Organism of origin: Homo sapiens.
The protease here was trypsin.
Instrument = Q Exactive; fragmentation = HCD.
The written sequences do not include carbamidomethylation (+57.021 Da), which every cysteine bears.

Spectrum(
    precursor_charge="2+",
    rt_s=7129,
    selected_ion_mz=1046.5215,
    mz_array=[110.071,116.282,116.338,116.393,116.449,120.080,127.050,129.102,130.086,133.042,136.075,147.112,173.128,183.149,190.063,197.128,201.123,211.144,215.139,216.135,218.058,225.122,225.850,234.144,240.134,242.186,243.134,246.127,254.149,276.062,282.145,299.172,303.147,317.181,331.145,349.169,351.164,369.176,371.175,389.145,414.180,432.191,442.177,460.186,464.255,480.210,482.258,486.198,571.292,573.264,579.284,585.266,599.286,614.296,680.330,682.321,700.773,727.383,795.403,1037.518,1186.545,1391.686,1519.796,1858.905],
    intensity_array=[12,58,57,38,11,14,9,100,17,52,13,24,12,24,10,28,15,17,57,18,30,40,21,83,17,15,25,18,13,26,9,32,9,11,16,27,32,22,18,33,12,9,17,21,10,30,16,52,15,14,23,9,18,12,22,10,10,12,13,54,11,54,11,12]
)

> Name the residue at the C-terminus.
The residue is lysine (K).

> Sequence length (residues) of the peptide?
18 amino acid residues.

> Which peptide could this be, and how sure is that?
* ELGCIKPLCDLLTVMDSK (99%)

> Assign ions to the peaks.
ion	m/z
y1-H2O	129.102
y1-NH3	130.086
imm. C(cam)	133.042
y1	147.112
a2	215.139
y2-H2O	216.135
b2-H2O	225.122
y2	234.144
b2	243.134
b3-H2O	282.145
internal LGC	331.145
y3	349.169
internal PLC	371.175
internal LCD	389.145
a4	432.191
b4-H2O	442.177
b4	460.186
y4	480.210
internal PLCD	486.198
b5	573.264
y5	579.284
b10-NH3²⁺	585.266
internal PLCDL	599.286
y6	680.330
precursor-H2O²⁺	1037.518
b10	1186.545
y12	1391.686
y13	1519.796
b16	1858.905

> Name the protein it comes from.
Importin subunit alpha-5 (KPNA1, P52294), residues 421 to 438.

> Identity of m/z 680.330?
That peak, m/z 680.330, is y6: the last 6 residues (TVMDSK), charge 1+.